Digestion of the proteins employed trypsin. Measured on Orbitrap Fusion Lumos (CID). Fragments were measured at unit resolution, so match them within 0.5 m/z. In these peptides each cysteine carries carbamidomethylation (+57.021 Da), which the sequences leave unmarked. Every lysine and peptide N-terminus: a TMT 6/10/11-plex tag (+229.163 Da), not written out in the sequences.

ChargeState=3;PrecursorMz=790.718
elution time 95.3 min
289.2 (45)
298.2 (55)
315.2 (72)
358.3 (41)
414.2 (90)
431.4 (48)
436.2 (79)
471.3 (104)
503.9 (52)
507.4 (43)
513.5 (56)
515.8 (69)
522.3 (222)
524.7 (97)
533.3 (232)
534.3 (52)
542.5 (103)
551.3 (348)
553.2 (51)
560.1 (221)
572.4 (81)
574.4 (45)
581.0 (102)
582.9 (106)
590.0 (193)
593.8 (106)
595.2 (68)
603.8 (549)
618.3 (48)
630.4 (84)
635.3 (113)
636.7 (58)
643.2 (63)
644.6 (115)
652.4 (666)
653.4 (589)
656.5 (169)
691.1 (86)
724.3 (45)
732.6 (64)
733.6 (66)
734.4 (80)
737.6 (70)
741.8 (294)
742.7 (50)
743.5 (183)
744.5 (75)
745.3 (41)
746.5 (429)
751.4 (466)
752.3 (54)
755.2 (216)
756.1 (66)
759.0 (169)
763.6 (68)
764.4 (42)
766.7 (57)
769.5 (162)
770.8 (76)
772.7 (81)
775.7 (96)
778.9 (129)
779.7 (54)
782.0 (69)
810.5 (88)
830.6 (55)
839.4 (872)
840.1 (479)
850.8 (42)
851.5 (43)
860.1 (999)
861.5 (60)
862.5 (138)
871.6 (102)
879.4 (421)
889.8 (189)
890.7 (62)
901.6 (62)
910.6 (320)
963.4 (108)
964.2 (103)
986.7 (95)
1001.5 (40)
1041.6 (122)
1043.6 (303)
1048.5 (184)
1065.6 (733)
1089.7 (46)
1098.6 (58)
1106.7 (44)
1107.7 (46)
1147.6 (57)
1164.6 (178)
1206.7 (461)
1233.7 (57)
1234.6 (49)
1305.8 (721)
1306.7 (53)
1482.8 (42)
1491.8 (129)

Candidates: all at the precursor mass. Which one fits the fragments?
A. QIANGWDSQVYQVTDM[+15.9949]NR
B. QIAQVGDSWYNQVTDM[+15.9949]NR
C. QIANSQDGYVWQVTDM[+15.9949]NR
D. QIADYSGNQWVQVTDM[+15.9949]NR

The peptide is QIANSQDGYVWQVTDM[+15.9949]NR (C). Number of matched b and y ions: 12 for A, 13 for B, 21 for C and 16 for D.

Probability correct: 0.99
Fragment annotation: y2 at 289.2, b1 at 358.3, y3 at 436.2, b2 at 471.3, b8^2 at 522.3, y4-18 or y8^2 at 533.3, b3 at 542.5, y4 at 551.3, y9^2 at 582.9, b9^2 at 603.8, y5-17 at 635.3, b10-18^2 at 644.6, y5 at 652.4, b4 at 656.5, y6-17 at 734.4, b11-18^2 at 737.6, b5 at 743.5, b5 iso1 at 744.5, b11^2 at 746.5, y6 at 751.4, y6 iso1 at 752.3, b12^2 at 810.5, b13^2 at 860.1, y7-18 at 861.5, y7-17 at 862.5, b6 at 871.6, y7 at 879.4, b14-18^2 at 901.6, b14^2 at 910.6, b7 at 986.7, b16^2 at 1041.6, b8 at 1043.6, y8-17 at 1048.5, y8 at 1065.6, b17-18^2 at 1089.7, b17^2 at 1098.6, y9-17 at 1147.6, y9 at 1164.6, b9 at 1206.7, b10 at 1305.8, b10 iso1 at 1306.7, b11 at 1491.8